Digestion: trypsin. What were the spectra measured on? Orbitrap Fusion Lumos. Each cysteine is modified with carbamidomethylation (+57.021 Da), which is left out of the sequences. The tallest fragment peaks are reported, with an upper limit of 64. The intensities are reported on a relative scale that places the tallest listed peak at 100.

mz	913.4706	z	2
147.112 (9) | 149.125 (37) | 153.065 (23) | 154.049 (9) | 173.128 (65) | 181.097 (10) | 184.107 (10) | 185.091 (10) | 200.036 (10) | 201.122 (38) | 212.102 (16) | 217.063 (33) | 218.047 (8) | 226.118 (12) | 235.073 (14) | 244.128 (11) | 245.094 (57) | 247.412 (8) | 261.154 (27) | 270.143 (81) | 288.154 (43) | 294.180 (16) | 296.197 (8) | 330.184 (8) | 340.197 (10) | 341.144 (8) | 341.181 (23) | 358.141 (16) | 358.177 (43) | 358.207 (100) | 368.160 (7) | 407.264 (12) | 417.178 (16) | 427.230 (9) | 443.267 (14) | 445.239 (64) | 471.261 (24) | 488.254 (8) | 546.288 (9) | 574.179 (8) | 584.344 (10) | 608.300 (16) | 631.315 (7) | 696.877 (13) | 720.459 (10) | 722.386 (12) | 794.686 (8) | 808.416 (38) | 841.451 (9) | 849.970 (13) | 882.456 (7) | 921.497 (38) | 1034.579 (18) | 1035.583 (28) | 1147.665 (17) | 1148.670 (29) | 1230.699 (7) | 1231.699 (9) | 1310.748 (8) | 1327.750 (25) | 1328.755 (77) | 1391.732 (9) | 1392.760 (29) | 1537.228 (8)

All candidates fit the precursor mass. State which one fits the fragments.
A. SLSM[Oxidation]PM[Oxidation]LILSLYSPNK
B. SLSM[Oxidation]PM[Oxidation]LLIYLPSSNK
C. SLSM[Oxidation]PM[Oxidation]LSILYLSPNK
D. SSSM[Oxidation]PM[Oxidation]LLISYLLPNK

SLSM[Oxidation]PM[Oxidation]LILSLYSPNK (A). b and y ions that find a matching peak: 11 for A, 9 for B, 8 for C and 3 for D.

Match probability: 99%
Identified fragments:
* 147.11 = y1
* 173.13 = a2
* 184.11 = PN-CO internal
* 185.09 = SP internal
* 201.12 = b2
* 212.10 = PN internal
* 217.06 = SM[Oxidation]-H2O internal
* 235.07 = SM[Oxidation] internal
* 244.13 = y2-NH3
* 245.09 = M[Oxidation]P internal
* 261.15 = y2
* 270.14 = b3-H2O
* 288.15 = b3
* 340.20 = y3-H2O
* 341.18 = y3-NH3
* 358.18 = PM[Oxidation]L internal
* 358.21 = y3
* 417.18 = b4-H2O
* 427.23 = y4-H2O
* 445.24 = y4
* 471.26 = PM[Oxidation]LI internal
* 584.34 = PM[Oxidation]LIL internal
* 608.30 = y5
* 808.42 = y7
* 921.50 = y8
* 1034.58 = y9
* 1147.67 = y10
* 1230.70 = y11-CH4SO
* 1231.70 = y11-CH4SO iso1
* 1327.75 = y12-CH4SO